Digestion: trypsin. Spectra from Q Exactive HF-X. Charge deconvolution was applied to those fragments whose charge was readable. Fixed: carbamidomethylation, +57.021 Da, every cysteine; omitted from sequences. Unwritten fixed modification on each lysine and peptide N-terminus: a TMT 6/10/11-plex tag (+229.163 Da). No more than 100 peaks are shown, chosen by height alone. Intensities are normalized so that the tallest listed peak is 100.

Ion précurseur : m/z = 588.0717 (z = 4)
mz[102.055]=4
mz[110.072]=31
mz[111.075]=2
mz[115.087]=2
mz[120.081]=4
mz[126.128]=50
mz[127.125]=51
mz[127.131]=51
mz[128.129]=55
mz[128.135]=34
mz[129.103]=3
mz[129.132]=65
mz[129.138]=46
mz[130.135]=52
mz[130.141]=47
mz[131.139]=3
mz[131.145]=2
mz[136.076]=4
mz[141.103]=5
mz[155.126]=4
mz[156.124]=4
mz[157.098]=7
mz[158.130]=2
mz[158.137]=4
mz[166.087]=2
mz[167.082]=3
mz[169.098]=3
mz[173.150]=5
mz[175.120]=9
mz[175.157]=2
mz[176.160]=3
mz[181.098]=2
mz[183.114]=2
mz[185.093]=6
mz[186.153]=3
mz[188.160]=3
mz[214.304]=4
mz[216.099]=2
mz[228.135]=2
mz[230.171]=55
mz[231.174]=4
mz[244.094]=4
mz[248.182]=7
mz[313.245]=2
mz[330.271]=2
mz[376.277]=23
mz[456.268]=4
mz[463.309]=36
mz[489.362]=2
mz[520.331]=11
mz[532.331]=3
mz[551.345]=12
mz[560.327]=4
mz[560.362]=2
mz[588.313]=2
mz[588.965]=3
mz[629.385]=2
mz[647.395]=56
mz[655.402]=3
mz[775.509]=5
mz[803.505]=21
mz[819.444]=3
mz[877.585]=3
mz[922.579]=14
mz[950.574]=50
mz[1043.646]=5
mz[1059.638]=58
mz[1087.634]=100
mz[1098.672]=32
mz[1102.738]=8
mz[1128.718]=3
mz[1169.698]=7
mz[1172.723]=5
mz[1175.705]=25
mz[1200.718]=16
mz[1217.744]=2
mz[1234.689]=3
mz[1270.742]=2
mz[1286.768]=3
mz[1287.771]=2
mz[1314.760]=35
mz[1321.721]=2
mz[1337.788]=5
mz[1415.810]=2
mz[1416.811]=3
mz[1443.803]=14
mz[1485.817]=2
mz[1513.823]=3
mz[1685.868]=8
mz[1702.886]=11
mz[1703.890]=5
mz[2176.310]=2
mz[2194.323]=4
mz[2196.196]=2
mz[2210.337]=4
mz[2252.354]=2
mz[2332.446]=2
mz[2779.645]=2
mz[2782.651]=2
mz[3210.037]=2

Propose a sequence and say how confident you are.
SKEFHLNESGDPSSK
Reliability: high
Competing matches: nothing close

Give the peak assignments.
imm E: 102.055
imm H: 110.072
imm H M+1: 111.075
imm F: 120.081
tag reporter: 126.128
tag reporter: 127.125
tag reporter: 127.131
tag reporter: 128.129
tag reporter: 128.135
tag reporter: 129.132
tag reporter: 129.138
tag reporter: 130.135
tag reporter: 130.141
tag reporter: 131.139
tag reporter: 131.145
PS-CO internal: 157.098
PS-H2O internal: 167.082
PS internal: 185.093
NE-CO internal: 216.099
LN internal: 228.135
intact tag: 230.171
intact tag M+1: 231.174
NE internal: 244.094
y1: 376.277
y2: 463.309
y3-H2O: 532.331
y4-H2O: 629.385
y4: 647.395
a3: 775.509
b3: 803.505
y6: 819.444
a4: 922.579
b4: 950.574
a5: 1059.638
b5: 1087.634
a6: 1172.723
b6: 1200.718
a7: 1286.768
a7 M+1: 1287.771
b7: 1314.760
a8: 1415.810
a8 M+1: 1416.811
b8: 1443.803
b9-NH3: 1513.823
b11-NH3: 1685.868
b11: 1702.886
b11 M+1: 1703.890